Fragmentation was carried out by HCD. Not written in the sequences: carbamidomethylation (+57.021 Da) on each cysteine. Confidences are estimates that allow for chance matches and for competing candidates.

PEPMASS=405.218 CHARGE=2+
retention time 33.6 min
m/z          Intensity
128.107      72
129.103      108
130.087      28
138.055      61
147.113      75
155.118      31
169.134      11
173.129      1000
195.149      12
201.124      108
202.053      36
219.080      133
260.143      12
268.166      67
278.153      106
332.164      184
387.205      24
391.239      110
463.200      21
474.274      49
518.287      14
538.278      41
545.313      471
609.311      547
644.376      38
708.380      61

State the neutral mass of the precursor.
By the relation M = (m/z − 1.00728) × 2, M is 808.421 Da.

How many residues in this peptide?
7 residues in total.

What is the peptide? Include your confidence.
- TVAM(+15.99)LMK [confident, 99%]

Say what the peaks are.
y1 +K (147.113), y2 +M (278.153), y3 +L (391.239), y4 +M(+15.99) (538.278), y5 +A (609.311), y6 +V (708.380), b2 +TV (201.124), y1-H2O (129.103), y1-NH3 (130.087), y2-H2O (260.143), y4-CH4SO (474.274), y5-CH4SO (545.313), a2 (173.129), internal-AM(+15.99) (219.080), internal-AM(+15.99)L (332.164)

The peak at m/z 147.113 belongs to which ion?
mz=147.113; ion=y1; description=the last residue (K), charge 1+